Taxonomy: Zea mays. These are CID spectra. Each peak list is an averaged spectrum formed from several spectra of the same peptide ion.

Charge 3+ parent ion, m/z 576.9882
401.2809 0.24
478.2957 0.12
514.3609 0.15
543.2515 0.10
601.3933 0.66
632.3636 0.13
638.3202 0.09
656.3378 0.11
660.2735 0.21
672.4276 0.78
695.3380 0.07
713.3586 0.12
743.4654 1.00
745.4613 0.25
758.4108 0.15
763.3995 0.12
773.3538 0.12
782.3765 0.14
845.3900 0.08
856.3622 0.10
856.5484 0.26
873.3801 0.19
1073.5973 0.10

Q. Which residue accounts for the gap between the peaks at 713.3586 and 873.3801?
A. Spacing 160.0215 -> cysteine (C) with carbamidomethylation, residue mass 160.0306.

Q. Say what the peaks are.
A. y7 at 743.4654; y6 at 672.4276; y5 at 601.3933; y8 at 856.5484; y3 at 401.2809; int PMTLGC[+57.0215] at 660.2735; b8 at 873.3801; y14++ at 758.4108; y4 at 514.3609; b7 at 713.3586; b6 at 656.3378; b5 at 543.2515; y10 at 1073.5973; b8-NH3 at 856.3622; b6-H2O at 638.3202; a8 at 845.3900; b7-H2O at 695.3380

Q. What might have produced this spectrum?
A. VNPMTLGC[+57.0215]IAASLLLR
Assignment confidence: 99%
Alternatives: -

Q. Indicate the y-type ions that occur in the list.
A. y3, y4, y5, y6, y7, y8, y10 and y14.

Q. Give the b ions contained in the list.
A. b5, b6, b7 and b8.